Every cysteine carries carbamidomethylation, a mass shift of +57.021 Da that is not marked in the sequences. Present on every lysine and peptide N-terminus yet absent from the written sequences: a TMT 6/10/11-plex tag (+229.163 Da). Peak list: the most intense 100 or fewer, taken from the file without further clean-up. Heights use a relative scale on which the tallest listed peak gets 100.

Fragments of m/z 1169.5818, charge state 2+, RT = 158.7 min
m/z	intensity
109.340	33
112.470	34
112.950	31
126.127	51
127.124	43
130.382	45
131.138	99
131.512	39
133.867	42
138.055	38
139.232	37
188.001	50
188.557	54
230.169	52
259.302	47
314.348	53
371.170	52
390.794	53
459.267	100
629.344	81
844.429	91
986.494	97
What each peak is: 459.267 y(4); 844.429 y(9); 629.344 b(4); 986.494 b(7); 230.169 cleaved tag; 126.127 reporter; 127.124 reporter; 131.138 reporter
Interpretation: DGNLIEDFVFDGGVGDIGNR
Chance of being right: 60%

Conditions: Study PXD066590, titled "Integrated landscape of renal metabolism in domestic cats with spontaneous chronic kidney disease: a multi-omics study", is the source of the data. The sample derives from Felis catus. The sample: material: kidney cortex. Protease: trypsin. Note that the instrument was Orbitrap Fusion Lumos.